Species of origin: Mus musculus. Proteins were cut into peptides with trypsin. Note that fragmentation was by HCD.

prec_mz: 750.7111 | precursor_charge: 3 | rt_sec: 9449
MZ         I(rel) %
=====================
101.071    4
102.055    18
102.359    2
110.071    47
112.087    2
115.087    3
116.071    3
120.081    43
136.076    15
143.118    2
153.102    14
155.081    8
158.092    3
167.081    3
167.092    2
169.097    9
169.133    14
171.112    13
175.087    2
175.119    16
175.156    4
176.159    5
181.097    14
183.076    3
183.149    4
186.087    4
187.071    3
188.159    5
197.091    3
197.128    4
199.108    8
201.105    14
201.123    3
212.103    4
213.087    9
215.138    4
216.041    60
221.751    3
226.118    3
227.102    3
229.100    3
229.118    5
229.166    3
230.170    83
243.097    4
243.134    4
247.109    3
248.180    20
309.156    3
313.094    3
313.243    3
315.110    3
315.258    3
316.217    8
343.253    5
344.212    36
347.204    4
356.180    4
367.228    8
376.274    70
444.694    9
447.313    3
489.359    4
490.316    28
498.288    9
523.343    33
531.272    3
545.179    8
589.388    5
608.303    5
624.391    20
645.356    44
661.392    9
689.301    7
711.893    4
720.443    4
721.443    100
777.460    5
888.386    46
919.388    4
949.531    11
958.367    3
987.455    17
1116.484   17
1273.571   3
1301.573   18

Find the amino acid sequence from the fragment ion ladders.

The neutral mass calculated from the precursor m/z 750.7111 and charge 3+ is 2249.111 Da.

Series: y; read from: C-terminus; start: water plus a proton (19.018):
y1 376.274: +357.256 = K(+229.16)
y2 523.343: +147.069 = F
y3 624.391: +101.048 = T
y4 721.443: +97.052 = P
y6 949.531: +228.088 = maybe M + P, or N + N; order not shown
From the last y ion to the whole peptide (MH+): 1300.59 = an unread stretch

Starting from a proton (1.007), the b series reads from the N-terminus:
b1 344.212: +343.205 = N with the terminal +229.16
b3 498.288: +154.076 = maybe G + P; order not shown
b4 645.356: +147.068 = F
b5 888.386: +243.030 = Y(+79.97)
b6 987.455: +99.069 = V
b7 1116.484: +129.029 = E
b9 1301.573: +185.089 = maybe A + N, or G + Q; order not shown

Combined: [TMT6plex]-N[gap 154.076]FY[Phospho]VE[gap 185.089][gap 228.088]PTFK[TMT6plex]. These steps give only the mass of each gap.

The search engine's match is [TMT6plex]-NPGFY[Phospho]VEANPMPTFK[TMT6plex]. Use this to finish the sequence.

154.076: PG, 154.074 by calculation
185.089: AN, 185.080 by calculation
228.088: PM, 228.093 by calculation
Its calculated mass is 2249.100 Da, and the precursor gives 2249.111.

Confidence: firm, 99%
Interpreted peaks: imm. E (102.055); imm. F (120.081); imm. Y (136.076); int(PG) (155.081); int(AN-CO) (158.092); int(PT-CO) (171.112); int(PT-H2O) (181.097); int(AN) (186.087); int(PT) (199.108); int(PM-CO) (201.105); int(VE-CO) (201.123); int(NP) (212.103); imm. Y(ph) (216.041); int(PM) (229.100); int(VE) (229.118); intact tag (230.170); a1+ (316.217); b1+ (344.212); y1+ (376.274); b3+ (498.288); y2+ (523.343); int(PGFY[Phospho]) (545.179); y3+ (624.391); b4+ (645.356); y4+ (721.443); b5+ (888.386); y6+ (949.531); b6+ (987.455); b7+ (1116.484); a9+ (1273.571); b9+ (1301.573)